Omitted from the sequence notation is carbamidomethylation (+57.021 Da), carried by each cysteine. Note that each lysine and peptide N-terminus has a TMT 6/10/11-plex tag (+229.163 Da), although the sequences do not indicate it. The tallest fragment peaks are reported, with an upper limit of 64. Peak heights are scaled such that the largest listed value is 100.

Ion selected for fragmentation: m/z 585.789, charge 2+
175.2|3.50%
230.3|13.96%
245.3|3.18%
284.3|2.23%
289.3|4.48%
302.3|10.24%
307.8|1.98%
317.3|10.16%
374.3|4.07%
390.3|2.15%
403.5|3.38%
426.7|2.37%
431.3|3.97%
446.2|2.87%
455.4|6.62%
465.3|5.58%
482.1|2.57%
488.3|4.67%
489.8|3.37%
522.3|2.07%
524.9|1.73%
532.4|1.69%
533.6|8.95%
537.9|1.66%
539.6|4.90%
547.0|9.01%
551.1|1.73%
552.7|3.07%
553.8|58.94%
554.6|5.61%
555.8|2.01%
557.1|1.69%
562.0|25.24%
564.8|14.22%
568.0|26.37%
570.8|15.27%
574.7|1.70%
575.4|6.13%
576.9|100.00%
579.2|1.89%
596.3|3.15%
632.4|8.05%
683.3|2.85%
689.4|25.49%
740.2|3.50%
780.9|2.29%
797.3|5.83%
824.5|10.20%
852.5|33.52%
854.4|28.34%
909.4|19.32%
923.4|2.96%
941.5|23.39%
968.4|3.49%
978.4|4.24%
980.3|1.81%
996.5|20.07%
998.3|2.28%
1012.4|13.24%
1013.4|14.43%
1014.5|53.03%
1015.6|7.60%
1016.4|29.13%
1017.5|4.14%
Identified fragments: 175.2 is y1, 596.3 is y6, 683.3 is y7, 797.3 is y9, 854.4 is y10, 317.3 is b1, 374.3 is b2, 431.3 is b3, 488.3 is b4, 575.4 is b5, 632.4 is b6, 689.4 is b7, 852.5 is b8, 909.4 is b9, 996.5 is b10, 465.3 is y4-NH3, 522.3 is y5-NH3, 978.4 is b10-H2O, 289.3 is a1, 824.5 is a8, 576.9 is prec-H2O++
Rank 1: SGGGSGGYGSR
Reliability: 0.99
Formula: C44[13C]4H76N15[15N]O18
Monoisotopic mass: 1169.5628 Da
Share of listed intensity explained: 43%
Bonds covered: 10 of 10
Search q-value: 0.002
Observed mass: 1169.563 Da
Residues the ladder does not order: none

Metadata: Source species: Mus musculus. Proteins were cut into peptides with trypsin. Method used for fragmentation: CID. The fragment scans are low resolution (about ±0.5 m/z).